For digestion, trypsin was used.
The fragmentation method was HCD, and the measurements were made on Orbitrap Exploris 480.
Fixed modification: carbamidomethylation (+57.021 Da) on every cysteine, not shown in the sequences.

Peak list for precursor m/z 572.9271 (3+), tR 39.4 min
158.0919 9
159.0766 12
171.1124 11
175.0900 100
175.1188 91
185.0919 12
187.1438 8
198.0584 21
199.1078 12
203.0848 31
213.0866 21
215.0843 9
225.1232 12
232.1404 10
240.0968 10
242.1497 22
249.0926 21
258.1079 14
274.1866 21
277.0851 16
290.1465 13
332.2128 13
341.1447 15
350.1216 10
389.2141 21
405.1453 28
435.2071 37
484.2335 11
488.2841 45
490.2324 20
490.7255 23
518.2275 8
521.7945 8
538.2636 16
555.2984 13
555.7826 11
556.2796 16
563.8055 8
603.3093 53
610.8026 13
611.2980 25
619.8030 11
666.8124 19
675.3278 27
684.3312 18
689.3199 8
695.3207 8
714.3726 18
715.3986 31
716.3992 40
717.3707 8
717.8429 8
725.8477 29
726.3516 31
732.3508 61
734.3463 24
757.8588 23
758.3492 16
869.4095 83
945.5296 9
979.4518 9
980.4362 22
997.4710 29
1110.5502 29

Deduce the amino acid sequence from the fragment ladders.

Precursor m/z = 572.9271, charge = 3+, neutral mass = 1715.759 Da.

Start at 19.018 (water plus a proton) and follow the y series from the C-terminus:
y1 175.1188: +156.1010 = R
y2 290.1465: +115.0277 = D
y3 389.2141: +99.0676 = V
y4 488.2841: +99.0700 = V
y5 603.3093: +115.0252 = D
y6 732.3508: +129.0415 = E
y7 869.4095: +137.0587 = H
y8 997.4710: +128.0615 = Q
y9 1110.5502: +113.0792 = L/I
Delta mass, final y ion to intact peptide (MH+): 606.22 = a gap, left open

From a start of one proton (1.007), the b ions read from the N-terminal end:
b2 203.0848: +202.0775 = a gap (could be A + M, or D + S, or T + T, in either order)
b3 350.1216: +147.0368 = M(+15.99)

Between the cleavages of b 350.1216 and y 1110.5502, by the precursor mass: 257.10 = a gap (could be A + W, or C(+57.02) + P, or E + Q, in either order)

From these steps alone: {202.0775}M(ox){257.10}LQHEDVVDR. L is written for L/I.

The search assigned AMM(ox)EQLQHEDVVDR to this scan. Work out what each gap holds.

- AM: calculated 202.078, observed 202.0775
- EQ: calculated 257.101, observed 257.10
Its calculated mass is 1715.761 Da, and the precursor gives 1715.759.

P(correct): 98%
Fragment ions: {"158.09": "y1-NH3", "175.09": "a2", "175.12": "y1", "203.08": "b2", "240.10": "int EQ-H2O", "242.15": "int QL", "249.09": "int M(ox)E-CO", "258.11": "int EQ", "277.09": "int M(ox)E", "290.15": "y2", "350.12": "b3", "389.21": "y3", "405.15": "int M(ox)EQ", "435.21": "y7(2+)", "488.28": "y4", "490.23": "y8-H2O(2+)", "490.73": "y8-NH3(2+)", "518.23": "int M(ox)EQL", "555.78": "y9(2+)", "603.31": "y5", "610.80": "y10-H2O(2+)", "611.30": "y10-NH3(2+)", "619.80": "y10(2+)", "675.33": "y11-H2O(2+)", "684.33": "y11(2+)", "725.85": "y12-CH4SO(2+)", "726.35": "y12-CH4SO(2+) M+1", "732.35": "y6", "757.86": "y12(2+)", "869.41": "y7", "979.45": "y8-H2O", "980.44": "y8-NH3", "997.47": "y8", "1110.55": "y9"}